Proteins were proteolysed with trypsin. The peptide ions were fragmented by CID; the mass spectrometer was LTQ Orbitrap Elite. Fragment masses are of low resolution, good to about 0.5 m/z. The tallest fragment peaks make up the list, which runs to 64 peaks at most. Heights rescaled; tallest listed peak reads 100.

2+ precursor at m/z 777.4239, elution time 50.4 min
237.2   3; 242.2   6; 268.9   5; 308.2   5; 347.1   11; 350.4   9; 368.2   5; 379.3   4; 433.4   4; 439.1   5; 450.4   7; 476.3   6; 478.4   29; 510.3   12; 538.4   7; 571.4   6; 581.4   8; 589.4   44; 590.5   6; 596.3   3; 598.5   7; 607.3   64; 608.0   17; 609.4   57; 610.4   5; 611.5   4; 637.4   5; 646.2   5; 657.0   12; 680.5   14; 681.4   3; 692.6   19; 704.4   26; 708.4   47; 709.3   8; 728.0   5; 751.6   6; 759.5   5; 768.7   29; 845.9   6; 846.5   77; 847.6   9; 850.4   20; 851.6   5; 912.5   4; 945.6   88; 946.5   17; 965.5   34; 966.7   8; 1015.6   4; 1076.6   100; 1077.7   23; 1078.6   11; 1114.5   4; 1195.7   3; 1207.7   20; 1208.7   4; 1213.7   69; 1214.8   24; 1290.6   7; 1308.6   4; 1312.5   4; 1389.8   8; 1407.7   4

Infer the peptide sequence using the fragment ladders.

Neutral mass 1552.833 Da (precursor m/z 777.4239, 2+).

y ions, from the C-terminus, starting at water plus a proton (19.018):
y? 347.1: +328.1 = an unresolved gap
y? 476.3: +129.2 = E
y? 589.4: +113.1 = L/I
y? 704.4: +115.0 = D
y? 846.5: +142.1 = tentatively A + A
y? 945.6: +99.1 = V
y? 1076.6: +131.0 = M
y? 1213.7: +137.1 = H
From the last y ion up to MH+: 340.1 = an unresolved gap

From the N-terminus, the b series, with one proton (1.007) as its origin:
b? 242.2: +241.2 = a gap that could be K/Q + L/I
b? 478.4: +236.2 = a gap that could be H + V
b? 609.4: +131.0 = M
b? 708.4: +99.0 = V
b? 850.4: +142.0 = tentatively A + A
b? 965.5: +115.1 = D
b? 1207.7: +242.2 = a gap that could be E + L/I, or K/Q + N
b? 1308.6: +100.9 = T
b? 1407.7: +99.1 = V
Beyond the last b ion, up to the whole peptide (MH+, less water): 128.1 = K/Q

b 242.2 plus y 1213.7 differs from the neutral mass plus two protons by 98.9 = V

That gives <gap 241.2>VHMV<gap 142.0>DLETV(K/Q); these steps do not settle the rest. Each L may be isoleucine.

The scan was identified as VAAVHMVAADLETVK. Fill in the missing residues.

241.2 = VAA (calculated 241.143)
142.0 = AA (calculated 142.074)
Its calculated mass is 1552.828 Da, and the precursor gives 1552.833.

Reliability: confident
Fragment ions:
242.2 → b3
347.1 → y3
450.4 → a5
476.3 → y4
478.4 → b5
571.4 → y5-H2O
581.4 → a6
589.4 → y5
590.5 → y5 13C
607.3 → y11²⁺
609.4 → b6
610.4 → b6 13C
657.0 → y12²⁺
680.5 → a7
692.6 → y13²⁺
704.4 → y6
708.4 → b7
709.3 → b7 13C
728.0 → y14²⁺
768.7 → precursor-H2O²⁺
846.5 → y8
847.6 → y8 13C
850.4 → b9
851.6 → b9 13C
945.6 → y9
946.5 → y9 13C
965.5 → b10
966.7 → b10 13C
1076.6 → y10
1077.7 → y10 13C
1195.7 → y11-H2O
1207.7 → b12
1208.7 → b12 13C
1213.7 → y11
1214.8 → y11 13C
1290.6 → b13-H2O
1308.6 → b13
1389.8 → b14-H2O
1407.7 → b14